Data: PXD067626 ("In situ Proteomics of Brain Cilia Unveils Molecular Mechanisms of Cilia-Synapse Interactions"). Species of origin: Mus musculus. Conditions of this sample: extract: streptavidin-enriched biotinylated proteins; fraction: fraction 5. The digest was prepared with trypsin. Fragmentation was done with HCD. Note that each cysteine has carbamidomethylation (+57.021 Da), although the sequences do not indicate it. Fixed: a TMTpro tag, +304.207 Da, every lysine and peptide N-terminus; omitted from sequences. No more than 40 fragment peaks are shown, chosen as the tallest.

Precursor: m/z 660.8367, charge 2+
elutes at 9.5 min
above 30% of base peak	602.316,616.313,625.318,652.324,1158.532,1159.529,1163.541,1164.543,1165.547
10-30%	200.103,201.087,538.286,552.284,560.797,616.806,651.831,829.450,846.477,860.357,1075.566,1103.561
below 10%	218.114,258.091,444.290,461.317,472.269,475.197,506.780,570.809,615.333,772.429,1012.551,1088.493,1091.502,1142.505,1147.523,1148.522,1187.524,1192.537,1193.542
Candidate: RPSSGGPCQA [0.99]
Theoretical neutral mass: 1319.6577 Da; Mass error: +0.9 ppm; Matched intensity: 34%; Bond coverage: 5 of 9; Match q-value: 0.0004; Order not shown by the fragments: P2-G6
Annotated peaks: 218.114 y2 | 475.197 y4 | 860.357 y9 | 461.317 b1 | 846.477 b6 | 472.269 b7++ | 1103.561 b8 | 552.284 b8++ | 616.313 b9++ | 200.103 y2-H2O | 201.087 y2-NH3 | 772.429 b5-NH3 | 829.450 b6-NH3 | 1075.566 a8 | 651.831 p-H2O++ | 652.324 p-NH3++